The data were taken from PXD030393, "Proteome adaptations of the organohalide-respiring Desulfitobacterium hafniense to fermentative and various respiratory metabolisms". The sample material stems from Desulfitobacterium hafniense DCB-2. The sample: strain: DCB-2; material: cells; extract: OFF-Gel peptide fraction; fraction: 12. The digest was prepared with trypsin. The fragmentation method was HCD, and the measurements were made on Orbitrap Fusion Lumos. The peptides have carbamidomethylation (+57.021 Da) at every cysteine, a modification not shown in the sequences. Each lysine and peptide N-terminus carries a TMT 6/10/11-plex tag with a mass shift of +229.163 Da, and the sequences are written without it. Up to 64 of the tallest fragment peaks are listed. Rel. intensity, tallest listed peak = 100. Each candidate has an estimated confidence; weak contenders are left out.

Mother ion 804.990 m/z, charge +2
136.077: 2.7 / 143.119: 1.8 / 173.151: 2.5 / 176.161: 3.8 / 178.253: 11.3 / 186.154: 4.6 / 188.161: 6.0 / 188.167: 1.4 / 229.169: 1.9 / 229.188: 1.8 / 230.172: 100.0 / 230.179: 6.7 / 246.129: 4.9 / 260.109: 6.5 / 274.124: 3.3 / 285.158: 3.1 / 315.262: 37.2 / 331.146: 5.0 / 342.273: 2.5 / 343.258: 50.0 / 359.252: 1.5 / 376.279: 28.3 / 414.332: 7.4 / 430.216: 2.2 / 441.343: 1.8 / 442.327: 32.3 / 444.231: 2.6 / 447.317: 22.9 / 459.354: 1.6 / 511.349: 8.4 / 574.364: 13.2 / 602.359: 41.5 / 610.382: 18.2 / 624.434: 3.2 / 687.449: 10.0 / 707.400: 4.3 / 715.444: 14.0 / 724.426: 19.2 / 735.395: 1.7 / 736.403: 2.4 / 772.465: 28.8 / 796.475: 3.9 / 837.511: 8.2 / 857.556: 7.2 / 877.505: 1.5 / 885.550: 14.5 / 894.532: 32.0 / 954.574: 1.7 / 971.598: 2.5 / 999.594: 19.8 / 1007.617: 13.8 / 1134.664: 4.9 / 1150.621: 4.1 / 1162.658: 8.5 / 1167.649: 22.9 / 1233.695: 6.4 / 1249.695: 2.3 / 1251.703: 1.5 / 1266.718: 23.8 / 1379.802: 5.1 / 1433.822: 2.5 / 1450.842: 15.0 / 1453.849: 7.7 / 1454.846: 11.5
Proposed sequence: IVCIGLNYAK (almost certain, 99%)
Elemental formula: C68[13C]8H127N15[15N]2O18S | Residues whose order the peaks leave open: none
Peak assignments: 376.28 = y1; 447.32 = y2; 610.38 = y3; 724.43 = y4; 837.51 = y5; 894.53 = y6; 1007.62 = y7; 1167.65 = y8; 1266.72 = y9; 343.26 = b1; 442.33 = b2; 602.36 = b3; 715.44 = b4; 772.47 = b5; 885.55 = b6; 999.59 = b7; 1162.66 = b8; 1233.70 = b9; 359.25 = y1-NH3; 707.40 = y4-NH3; 877.51 = y6-NH3; 1150.62 = y8-NH3; 1249.70 = y9-NH3; 315.26 = a1; 414.33 = a2; 574.36 = a3; 687.45 = a4; 857.56 = a6; 971.60 = a7; 1134.66 = a8; 796.48 = p-NH3++; 246.13 = internal CI-CO; 260.11 = internal VC; 274.12 = internal CI; 285.16 = internal GLN; 331.15 = internal CIG; 430.22 = internal VCIG; 444.23 = internal CIGL; 136.08 = immonium Y; 230.17 = tag ion